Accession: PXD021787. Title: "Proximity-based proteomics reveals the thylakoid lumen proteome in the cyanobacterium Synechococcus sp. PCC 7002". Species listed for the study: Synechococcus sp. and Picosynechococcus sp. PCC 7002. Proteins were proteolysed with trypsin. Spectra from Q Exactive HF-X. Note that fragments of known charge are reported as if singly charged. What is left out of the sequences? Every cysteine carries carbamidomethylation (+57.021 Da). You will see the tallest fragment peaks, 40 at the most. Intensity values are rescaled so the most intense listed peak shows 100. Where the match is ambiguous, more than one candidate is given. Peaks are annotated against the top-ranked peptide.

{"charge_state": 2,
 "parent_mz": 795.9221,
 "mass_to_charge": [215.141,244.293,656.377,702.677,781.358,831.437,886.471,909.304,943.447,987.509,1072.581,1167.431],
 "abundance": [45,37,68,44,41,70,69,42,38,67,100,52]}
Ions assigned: y6 at 656.377, y8 at 886.471, y9 at 987.509, b2 at 215.141
Hits:
1. LTEFLTTEPEAAIR	90%
Elemental formula: C71H115N17O24
Theoretical neutral mass: 1589.8301 Da
Mass error: -0.3 ppm
Share of listed intensity explained: 37%
Bond coverage: 4 of 13
Protein match: Phycocyanobilin lyase subunit beta (cpcF, P31968)
Residues: 181-194
Observed mass: 1589.830 Da
Residues whose order the peaks leave open: L1-T2, E3-L5, T7-E8, P9-R14